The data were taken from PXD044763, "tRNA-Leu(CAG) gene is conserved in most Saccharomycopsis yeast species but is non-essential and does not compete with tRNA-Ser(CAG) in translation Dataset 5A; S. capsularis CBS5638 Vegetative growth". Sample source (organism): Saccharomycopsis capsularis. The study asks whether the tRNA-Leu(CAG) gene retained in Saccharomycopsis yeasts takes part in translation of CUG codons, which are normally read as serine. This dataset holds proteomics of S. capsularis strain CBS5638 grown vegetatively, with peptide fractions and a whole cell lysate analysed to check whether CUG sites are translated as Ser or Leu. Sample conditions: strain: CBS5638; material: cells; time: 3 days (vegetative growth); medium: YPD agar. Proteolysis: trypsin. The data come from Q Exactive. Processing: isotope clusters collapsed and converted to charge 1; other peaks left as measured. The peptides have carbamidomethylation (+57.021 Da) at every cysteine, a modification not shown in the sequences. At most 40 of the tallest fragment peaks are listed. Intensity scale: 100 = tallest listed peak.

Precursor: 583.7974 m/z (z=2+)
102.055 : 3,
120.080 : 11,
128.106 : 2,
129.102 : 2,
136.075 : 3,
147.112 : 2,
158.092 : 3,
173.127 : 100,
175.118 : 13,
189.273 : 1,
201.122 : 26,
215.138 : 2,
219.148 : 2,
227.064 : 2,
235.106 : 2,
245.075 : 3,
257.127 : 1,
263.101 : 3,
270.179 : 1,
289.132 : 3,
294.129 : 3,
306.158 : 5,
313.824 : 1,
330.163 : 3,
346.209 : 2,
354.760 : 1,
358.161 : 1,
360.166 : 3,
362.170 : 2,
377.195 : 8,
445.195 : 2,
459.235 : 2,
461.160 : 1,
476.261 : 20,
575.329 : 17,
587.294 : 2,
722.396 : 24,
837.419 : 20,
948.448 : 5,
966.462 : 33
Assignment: SLEDFVVAMR (0.99)
Calculated mass: 1165.5801 Da
Error: +0.1 ppm
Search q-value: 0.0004
Observed mass: 1165.580 Da
Stretches of unproven order: S1-L2
Peak assignments:
102.055 : 3 <Imm-E>,
120.080 : 11 <Imm-F>,
128.106 : 2 <unknown>,
129.102 : 2 <unknown>,
136.075 : 3 <unknown>,
147.112 : 2 <unknown>,
158.092 : 3 <y1-NH3>,
173.127 : 100 <a2>,
175.118 : 13 <y1>,
189.273 : 1 <unknown>,
201.122 : 26 <b2>,
215.138 : 2 <unknown>,
219.148 : 2 <unknown>,
227.064 : 2 <int. ED-H2O>,
235.106 : 2 <int. DF-CO>,
245.075 : 3 <int. ED>,
257.127 : 1 <unknown>,
263.101 : 3 <int. DF>,
270.179 : 1 <int. VVA>,
289.132 : 3 <y2-NH3>,
294.129 : 3 <unknown>,
306.158 : 5 <y2>,
313.824 : 1 <unknown>,
330.163 : 3 <b3>,
346.209 : 2 <int. FVV>,
354.760 : 1 <unknown>,
358.161 : 1 <int. LED>,
360.166 : 3 <y3-NH3>,
362.170 : 2 <int. DFV>,
377.195 : 8 <y3>,
445.195 : 2 <b4>,
459.235 : 2 <y4-NH3>,
461.160 : 1 <unknown>,
476.261 : 20 <y4>,
575.329 : 17 <y5>,
587.294 : 2 <unknown>,
722.396 : 24 <y6>,
837.419 : 20 <y7>,
948.448 : 5 <y8-H2O>,
966.462 : 33 <y8>